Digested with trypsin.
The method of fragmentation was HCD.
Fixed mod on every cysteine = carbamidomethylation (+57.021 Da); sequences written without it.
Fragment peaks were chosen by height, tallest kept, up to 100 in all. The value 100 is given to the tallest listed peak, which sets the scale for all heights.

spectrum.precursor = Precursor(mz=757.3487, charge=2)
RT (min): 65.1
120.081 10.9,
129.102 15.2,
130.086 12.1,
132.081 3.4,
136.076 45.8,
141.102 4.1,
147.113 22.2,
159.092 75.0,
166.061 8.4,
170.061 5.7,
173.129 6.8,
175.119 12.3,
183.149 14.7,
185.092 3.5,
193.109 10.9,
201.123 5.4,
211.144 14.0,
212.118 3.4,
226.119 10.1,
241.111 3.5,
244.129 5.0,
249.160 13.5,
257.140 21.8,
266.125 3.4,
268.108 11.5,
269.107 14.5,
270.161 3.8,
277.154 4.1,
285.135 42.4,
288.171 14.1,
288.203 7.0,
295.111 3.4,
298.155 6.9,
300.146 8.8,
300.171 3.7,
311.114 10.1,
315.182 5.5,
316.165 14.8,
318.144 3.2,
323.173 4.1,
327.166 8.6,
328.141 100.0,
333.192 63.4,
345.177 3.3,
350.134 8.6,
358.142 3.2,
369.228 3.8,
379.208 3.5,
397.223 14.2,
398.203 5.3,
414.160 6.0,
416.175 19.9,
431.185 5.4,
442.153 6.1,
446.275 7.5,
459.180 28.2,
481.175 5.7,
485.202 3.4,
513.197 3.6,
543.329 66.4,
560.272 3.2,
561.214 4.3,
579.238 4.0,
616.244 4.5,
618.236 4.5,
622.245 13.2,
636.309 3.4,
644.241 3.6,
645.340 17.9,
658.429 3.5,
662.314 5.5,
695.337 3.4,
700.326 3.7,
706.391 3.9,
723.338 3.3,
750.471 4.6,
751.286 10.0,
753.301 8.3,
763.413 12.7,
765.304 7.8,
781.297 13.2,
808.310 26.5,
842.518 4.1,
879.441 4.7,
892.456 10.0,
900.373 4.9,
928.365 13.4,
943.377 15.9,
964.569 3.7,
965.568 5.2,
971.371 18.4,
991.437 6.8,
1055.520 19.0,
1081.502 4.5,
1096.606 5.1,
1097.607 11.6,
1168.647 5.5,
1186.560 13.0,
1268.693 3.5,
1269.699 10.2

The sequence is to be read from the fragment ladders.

Since the precursor at m/z 757.3487 has charge 2+, its neutral mass is 1512.683 Da.

y series from the C-terminal end, starting value H2O + H+ (19.018):
y1 147.113: +128.095 = K
y2 333.192: +186.079 = W
y3 446.275: +113.083 = L/I
y4 543.329: +97.054 = P
y5 706.391: +163.062 = Y
y6 763.413: +57.022 = G
y7 892.456: +129.043 = E
y8 1055.520: +163.064 = Y
y9 1186.560: +131.040 = M
Spacing between the final y ion and MH+: 327.13 = an unresolved gap

The b-ion series, read from the N-terminus, with a start of 1.007 (one proton):
b(n) 328.141: +327.134 = an unresolved gap
b(n) 459.180: +131.039 = M
b(n) 622.245: +163.065 = Y
b(n) 751.286: +129.041 = E
b(n) 808.310: +57.024 = G
b(n) 971.371: +163.061 = Y

These steps get as far as [327.134 Da]MYEGYPLWK, leaving the gaps open. Read L as L or I.

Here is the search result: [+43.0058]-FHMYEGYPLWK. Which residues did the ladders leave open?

327.134 Da is [+43.0058]-FH, whose residues add up to 327.133.
Calculated mass 1512.686 Da; observed 1512.683 Da.

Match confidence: 0.99
Annotation: 120.081: Imm-F, 129.102: y1-H2O+, 130.086: y1-NH3+, 136.076: Imm-Y, 147.113: y1+, 159.092: Imm-W, 183.149: internal-PL-CO, 211.144: internal-PL, 241.111: internal-HM-CO, 269.107: internal-HM, 295.111: internal-MY, 300.146: a2+, 300.171: internal-LW, 315.182: y2-H2O+, 316.165: y2-NH3+, 318.144: internal-GYP, 328.141: b2+, 333.192: y2+, 350.134: internal-YEG, 397.223: internal-PLW, 431.185: a3+, 446.275: y3+, 459.180: b3+, 481.175: internal-MYEG, 513.197: internal-YEGY, 543.329: y4+, 561.214: internal-HMYE, 622.245: b4+, 662.314: y10++, 706.391: y5+, 751.286: b5+, 763.413: y6+, 808.310: b6+, 892.456: y7+, 943.377: a7+, 971.371: b7+, 1055.520: y8+, 1186.560: y9+